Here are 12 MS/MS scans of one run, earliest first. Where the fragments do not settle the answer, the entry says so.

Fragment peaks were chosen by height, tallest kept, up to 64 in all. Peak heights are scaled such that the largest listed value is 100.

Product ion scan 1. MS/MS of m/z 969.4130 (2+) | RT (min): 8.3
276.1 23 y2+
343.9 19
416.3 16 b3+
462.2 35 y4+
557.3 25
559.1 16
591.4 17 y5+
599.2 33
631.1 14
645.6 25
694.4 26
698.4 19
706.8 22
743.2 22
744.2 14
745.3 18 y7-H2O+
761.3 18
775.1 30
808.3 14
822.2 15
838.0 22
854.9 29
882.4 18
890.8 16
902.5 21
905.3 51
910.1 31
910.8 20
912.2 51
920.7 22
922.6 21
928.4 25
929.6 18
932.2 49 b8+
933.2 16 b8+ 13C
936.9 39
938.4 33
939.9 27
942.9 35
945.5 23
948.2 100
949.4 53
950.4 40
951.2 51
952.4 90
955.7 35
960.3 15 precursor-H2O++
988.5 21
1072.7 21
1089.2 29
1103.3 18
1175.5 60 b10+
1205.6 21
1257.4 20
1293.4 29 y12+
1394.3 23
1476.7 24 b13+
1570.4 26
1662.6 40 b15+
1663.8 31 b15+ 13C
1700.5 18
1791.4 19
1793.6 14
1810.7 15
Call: RMQNDSAENETAEGEEK
Confidence in the match: 99%
PTMs: none | Formula: C74H120N24O35S | Explained intensity: 21% | Cleavages seen: 7 of 16 | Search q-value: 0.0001 | Precursor neutral mass: 1936.811 Da

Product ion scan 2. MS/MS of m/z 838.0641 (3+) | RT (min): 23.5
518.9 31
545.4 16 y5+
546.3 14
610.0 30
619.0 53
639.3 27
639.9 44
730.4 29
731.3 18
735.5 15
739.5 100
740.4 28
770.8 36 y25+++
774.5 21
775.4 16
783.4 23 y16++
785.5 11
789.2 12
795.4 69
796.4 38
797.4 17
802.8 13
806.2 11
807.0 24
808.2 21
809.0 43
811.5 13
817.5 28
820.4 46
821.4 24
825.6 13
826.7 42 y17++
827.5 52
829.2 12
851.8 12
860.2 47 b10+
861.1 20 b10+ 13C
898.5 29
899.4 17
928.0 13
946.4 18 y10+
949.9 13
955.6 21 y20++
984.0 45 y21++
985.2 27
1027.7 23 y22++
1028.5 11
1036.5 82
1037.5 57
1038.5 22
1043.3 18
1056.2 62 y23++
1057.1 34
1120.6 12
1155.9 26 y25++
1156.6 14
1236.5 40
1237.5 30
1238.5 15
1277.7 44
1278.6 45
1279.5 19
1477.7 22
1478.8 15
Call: TTAQGSGGTVSPHSLGQGSAGEPM(+15.99)GPK
Confidence in the match: 90%
PTMs: oxidation on M24 | Formula: C102H166N32O40S | Explained intensity: 21% | Cleavages seen: 9 of 26 | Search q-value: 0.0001 | Precursor neutral mass: 2511.170 Da

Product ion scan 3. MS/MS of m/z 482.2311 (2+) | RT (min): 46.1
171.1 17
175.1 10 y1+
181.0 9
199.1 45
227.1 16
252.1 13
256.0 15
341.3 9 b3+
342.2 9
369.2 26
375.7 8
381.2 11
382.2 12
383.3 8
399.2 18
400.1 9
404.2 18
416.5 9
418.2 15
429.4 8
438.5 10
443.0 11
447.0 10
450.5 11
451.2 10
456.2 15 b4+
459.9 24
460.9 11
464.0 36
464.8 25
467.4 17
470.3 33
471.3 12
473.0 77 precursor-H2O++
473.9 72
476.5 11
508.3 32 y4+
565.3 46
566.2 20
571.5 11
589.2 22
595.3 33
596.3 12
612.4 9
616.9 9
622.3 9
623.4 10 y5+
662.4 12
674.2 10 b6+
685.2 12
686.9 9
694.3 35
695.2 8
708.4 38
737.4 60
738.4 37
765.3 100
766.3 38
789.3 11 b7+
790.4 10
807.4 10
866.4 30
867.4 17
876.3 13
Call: DPKDFADR
Confidence in the match: 60%
Alternative assignments: PENNQSFK (confidence 5%)
Another sequence also explains some of the peaks.
Precursor neutral mass: 962.448 Da

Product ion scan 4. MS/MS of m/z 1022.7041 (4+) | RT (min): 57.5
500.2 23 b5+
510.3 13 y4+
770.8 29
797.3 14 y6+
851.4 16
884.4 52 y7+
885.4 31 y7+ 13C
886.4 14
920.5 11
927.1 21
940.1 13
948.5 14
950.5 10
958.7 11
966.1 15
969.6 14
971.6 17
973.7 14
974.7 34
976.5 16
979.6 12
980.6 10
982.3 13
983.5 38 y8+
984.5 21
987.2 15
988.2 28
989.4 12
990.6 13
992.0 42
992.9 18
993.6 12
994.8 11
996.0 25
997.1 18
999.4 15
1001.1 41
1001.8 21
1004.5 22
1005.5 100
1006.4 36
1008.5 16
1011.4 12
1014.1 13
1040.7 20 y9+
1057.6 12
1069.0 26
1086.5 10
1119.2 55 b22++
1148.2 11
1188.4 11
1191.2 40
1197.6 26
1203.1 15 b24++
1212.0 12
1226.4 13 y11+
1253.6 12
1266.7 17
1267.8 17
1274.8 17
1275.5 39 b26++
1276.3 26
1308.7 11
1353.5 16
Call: EADALPASTQEQDQAHGSSSPEPAGSPSEGEGVSTWESFK
Confidence in the match: 90%
PTMs: none | Formula: C171H255N47O70 | Explained intensity: 23% | Cleavages seen: 10 of 39 | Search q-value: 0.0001 | Precursor neutral mass: 4086.787 Da

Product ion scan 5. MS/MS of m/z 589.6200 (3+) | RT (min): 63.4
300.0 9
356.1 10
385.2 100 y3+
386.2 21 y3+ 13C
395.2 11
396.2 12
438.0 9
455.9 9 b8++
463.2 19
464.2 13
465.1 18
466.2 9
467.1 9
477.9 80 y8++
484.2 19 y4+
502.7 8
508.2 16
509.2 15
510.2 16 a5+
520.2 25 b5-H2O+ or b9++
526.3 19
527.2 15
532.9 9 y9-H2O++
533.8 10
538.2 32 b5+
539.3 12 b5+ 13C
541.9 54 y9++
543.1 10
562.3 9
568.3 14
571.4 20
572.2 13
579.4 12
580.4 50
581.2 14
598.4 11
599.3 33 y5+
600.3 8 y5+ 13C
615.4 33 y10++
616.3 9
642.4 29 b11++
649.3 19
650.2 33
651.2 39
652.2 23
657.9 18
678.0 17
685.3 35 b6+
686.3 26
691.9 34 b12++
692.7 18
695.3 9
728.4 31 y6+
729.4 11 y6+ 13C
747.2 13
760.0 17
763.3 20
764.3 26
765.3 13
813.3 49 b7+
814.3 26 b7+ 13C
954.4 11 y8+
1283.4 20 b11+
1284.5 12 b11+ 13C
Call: YGFGLM(+15.99)QPEEDVPIR
Confidence in the match: 99%
PTMs: oxidation on M6 | Formula: C79H119N19O25S | Explained intensity: 52% | Cleavages seen: 8 of 14 | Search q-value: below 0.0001 | Precursor neutral mass: 1765.838 Da

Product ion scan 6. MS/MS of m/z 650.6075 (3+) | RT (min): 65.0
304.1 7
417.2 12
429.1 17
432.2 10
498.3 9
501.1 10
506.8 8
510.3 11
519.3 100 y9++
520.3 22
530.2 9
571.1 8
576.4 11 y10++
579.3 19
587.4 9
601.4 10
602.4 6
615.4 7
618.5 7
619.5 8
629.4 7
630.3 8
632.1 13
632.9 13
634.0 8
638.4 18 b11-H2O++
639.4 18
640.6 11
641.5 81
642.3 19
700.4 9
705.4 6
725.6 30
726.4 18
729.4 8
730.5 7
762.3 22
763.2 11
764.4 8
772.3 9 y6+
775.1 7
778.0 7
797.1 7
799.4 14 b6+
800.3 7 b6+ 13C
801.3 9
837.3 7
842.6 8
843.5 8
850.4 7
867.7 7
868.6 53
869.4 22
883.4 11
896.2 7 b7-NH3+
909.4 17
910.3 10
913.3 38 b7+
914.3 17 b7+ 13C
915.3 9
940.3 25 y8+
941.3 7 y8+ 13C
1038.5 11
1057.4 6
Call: MLYDM(+15.99)ENPPADDYFGR
Confidence in the match: 60%
Alternative assignments: M(+15.99)LYDMENPPADDYFGR (confidence 25%)
The doubt is over which residue is modified.
Precursor neutral mass: 1948.801 Da

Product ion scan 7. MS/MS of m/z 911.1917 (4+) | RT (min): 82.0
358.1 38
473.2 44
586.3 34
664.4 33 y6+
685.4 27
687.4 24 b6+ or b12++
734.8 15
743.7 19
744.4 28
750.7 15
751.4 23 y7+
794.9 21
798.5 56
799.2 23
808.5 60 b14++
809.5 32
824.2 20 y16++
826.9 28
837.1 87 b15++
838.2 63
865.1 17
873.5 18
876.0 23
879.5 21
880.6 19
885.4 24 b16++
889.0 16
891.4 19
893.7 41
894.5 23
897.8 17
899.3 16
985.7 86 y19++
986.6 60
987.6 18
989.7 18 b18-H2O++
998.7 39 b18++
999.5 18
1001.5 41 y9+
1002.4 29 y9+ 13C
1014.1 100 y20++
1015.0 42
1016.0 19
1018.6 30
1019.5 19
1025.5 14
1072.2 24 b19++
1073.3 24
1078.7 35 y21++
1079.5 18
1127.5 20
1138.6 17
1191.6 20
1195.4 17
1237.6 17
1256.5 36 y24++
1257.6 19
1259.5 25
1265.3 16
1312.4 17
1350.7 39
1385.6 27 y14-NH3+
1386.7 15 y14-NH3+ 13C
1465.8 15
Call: KLDDQSEDEALELEGPLIM(+15.99)PGSGSIYSSPGLYSK
Confidence in the match: 90%
PTMs: oxidation on M19 | Formula: C158H249N37O59S | Explained intensity: 38% | Cleavages seen: 10 of 33 | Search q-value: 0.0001 | Precursor neutral mass: 3640.738 Da

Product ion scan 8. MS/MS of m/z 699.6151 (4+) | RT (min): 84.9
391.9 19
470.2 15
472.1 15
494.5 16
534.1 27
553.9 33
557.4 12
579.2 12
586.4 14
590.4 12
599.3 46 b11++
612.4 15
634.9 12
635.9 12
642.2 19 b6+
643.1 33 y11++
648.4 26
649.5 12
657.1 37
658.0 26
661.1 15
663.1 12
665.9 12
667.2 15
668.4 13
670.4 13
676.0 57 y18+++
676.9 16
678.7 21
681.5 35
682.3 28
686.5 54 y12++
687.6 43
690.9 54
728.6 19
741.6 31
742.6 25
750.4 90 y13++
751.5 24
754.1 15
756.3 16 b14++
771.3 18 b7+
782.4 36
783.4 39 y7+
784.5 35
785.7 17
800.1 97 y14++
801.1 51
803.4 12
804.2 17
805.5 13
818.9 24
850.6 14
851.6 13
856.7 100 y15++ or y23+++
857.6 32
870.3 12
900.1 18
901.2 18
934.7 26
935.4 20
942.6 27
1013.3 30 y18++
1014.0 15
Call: NNDGKIEPSEIVQSLQM(+15.99)LGLHISEK
Confidence in the match: 90%
PTMs: oxidation on M17 | Formula: C119H199N33O42S | Explained intensity: 35% | Cleavages seen: 7 of 24 | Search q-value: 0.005 | Precursor neutral mass: 2794.431 Da

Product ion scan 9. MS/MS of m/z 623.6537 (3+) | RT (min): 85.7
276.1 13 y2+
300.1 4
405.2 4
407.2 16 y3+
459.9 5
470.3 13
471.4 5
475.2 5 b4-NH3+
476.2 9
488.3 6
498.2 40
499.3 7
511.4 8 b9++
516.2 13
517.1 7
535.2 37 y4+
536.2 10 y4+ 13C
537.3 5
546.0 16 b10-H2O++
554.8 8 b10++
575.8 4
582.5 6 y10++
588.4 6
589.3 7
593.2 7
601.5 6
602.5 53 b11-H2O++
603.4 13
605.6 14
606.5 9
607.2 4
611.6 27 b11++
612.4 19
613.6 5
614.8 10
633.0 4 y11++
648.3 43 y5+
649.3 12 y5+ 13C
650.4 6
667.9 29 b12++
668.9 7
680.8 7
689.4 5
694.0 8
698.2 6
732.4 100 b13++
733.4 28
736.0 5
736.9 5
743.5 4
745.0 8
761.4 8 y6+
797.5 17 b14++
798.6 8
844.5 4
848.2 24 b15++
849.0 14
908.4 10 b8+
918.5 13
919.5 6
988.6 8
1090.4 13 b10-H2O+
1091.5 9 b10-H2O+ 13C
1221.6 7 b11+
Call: QSFELTSDLSILQMTR
Confidence in the match: 99%
PTMs: none | Formula: C80H133N21O28S | Explained intensity: 57% | Cleavages seen: 10 of 15 | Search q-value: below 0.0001 | Precursor neutral mass: 1867.939 Da

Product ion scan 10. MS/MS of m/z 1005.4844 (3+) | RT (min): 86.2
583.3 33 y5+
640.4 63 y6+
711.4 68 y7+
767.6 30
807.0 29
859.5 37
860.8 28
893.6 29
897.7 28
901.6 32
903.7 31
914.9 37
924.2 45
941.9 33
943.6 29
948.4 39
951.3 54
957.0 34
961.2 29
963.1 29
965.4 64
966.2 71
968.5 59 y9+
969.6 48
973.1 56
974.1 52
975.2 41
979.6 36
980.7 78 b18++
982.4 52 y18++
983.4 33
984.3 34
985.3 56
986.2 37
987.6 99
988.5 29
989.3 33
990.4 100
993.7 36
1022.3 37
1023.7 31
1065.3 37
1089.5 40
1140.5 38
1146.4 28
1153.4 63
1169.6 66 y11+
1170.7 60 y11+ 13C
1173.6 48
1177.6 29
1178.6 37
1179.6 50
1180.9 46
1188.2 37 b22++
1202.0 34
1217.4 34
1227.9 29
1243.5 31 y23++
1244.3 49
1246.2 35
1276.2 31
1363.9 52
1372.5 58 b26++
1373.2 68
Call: EDANVFASAM(+15.99)MHALEVLNSQEAGPTLPR
Confidence in the match: 50%
Alternative assignments: EDANVFASAMM(+15.99)HALEVLNSQEAGPTLPR (confidence 40%)
The doubt is over which residue is modified.
Precursor neutral mass: 3013.431 Da

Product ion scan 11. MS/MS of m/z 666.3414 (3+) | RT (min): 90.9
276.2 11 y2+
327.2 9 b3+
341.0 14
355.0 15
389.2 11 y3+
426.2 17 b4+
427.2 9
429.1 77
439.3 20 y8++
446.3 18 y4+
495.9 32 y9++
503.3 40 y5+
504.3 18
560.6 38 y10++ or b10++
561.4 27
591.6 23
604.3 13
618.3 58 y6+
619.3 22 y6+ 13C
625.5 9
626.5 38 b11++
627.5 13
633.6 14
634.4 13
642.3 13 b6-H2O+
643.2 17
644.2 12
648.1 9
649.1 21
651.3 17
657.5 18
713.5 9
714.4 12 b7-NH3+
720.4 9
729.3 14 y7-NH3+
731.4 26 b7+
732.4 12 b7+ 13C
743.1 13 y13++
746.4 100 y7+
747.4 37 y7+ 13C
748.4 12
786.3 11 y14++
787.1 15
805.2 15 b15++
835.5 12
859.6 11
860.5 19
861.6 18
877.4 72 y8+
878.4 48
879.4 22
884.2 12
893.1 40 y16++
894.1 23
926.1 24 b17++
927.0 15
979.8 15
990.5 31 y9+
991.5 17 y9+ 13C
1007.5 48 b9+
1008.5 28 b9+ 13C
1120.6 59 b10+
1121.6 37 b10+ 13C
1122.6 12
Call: VLNVSFAFELMQDGGLEK
Confidence in the match: 90%
PTMs: none | Formula: C90H141N21O28S | Explained intensity: 61% | Cleavages seen: 14 of 17 | Precursor neutral mass: 1996.002 Da

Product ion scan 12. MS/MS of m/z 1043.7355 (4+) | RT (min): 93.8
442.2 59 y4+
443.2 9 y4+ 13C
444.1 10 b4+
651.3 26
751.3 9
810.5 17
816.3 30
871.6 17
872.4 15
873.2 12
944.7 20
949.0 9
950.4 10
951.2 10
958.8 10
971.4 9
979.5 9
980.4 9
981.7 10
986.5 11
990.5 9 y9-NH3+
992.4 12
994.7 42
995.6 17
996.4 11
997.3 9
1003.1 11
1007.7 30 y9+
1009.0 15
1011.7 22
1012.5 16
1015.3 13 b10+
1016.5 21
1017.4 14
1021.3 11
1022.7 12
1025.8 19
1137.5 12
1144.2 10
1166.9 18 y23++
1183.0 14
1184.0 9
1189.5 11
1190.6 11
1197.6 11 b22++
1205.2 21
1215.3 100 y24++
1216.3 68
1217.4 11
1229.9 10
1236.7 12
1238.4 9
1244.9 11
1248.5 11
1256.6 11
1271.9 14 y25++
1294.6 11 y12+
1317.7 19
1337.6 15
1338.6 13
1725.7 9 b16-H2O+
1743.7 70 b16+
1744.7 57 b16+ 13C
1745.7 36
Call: GQEEGGGWDVEEDLELPPELDVPSGVSGSAEDGFFVPPTK
Confidence in the match: 90%
PTMs: none | Formula: C184H271N43O68 | Explained intensity: 35% | Cleavages seen: 9 of 39 | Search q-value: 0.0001 | Precursor neutral mass: 4170.913 Da

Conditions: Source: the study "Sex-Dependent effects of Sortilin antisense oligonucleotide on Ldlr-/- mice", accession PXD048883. The sample was sourced from Mus musculus. Experimental condition: material: aortic arch; genotype: Ldlr knockout; medium: high-fat diet; time: 15 weeks of treatment; treatment: control antisense oligonucleotide (ASO-CT). Proteolysis was carried out with trypsin. Instrument = Orbitrap Fusion Lumos; fragmentation = CID. Fragment m/z values are accurate only to about 0.5.